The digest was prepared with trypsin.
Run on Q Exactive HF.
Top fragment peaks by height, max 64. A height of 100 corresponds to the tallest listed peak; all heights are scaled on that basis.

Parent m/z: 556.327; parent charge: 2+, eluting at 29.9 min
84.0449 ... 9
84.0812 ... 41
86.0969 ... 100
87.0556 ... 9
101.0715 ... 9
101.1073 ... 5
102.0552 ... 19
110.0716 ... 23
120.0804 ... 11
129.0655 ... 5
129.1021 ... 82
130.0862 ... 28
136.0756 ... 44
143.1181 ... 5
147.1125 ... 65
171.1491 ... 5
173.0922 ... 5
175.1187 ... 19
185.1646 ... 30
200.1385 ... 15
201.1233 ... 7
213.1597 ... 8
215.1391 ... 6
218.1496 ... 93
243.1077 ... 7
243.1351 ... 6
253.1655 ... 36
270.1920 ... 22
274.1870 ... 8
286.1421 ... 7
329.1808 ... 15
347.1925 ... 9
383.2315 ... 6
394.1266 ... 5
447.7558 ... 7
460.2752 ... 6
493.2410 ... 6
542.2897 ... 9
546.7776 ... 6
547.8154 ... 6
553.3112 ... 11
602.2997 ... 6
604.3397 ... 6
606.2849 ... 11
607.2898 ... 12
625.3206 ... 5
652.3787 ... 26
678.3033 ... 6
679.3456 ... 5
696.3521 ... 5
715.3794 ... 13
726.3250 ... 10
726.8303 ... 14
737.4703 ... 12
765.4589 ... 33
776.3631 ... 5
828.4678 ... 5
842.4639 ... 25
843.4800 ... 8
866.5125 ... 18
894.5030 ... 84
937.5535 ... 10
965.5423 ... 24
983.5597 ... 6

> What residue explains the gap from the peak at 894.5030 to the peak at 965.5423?
The peaks are 71.0393 apart, matching alanine (A) with residue mass 71.0371.

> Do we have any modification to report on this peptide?
No, none.

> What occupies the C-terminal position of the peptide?
It is lysine (K).

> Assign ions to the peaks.
y1 = 147.1125, y2 = 218.1496, y3 = 347.1925, y4 = 460.2752, y8 = 842.4639, b2 = 270.1920, b5 = 553.3112, b6 = 652.3787, b7 = 765.4589, b7++ = 383.2315, b8 = 894.5030, b8++ = 447.7558, b9 = 965.5423, y1-H2O = 129.1021, y1-NH3 = 130.0862, y2-H2O = 200.1385, y2-NH3 = 201.1233, y3-H2O = 329.1808, b2-NH3 = 253.1655, a7 = 737.4703, a8 = 866.5125, p-NH3++ = 547.8154, int VL-CO = 185.1646, int VL = 213.1597, int LE-CO = 215.1391, int LE = 243.1351, int PGEVLE = 625.3206, imm. E-H2O = 84.0449, imm. K-NH3 = 84.0812, imm. L/I = 86.0969, imm. K = 101.1073, imm. E = 102.0552

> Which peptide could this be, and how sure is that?
LRPGEVLEAK (0.99)

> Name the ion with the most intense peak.
The ion imm. L/I gives the peak at m/z 86.0969; it corresponds to the immonium ion of leucine or isoleucine.

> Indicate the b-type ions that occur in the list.
b2, b5, b6, b7, b8 and b9.

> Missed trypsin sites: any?
No missed sites.

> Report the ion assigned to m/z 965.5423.
m/z 965.5423 is due to b9, that is, the first 9 residues (LRPGEVLEA), charge 1+.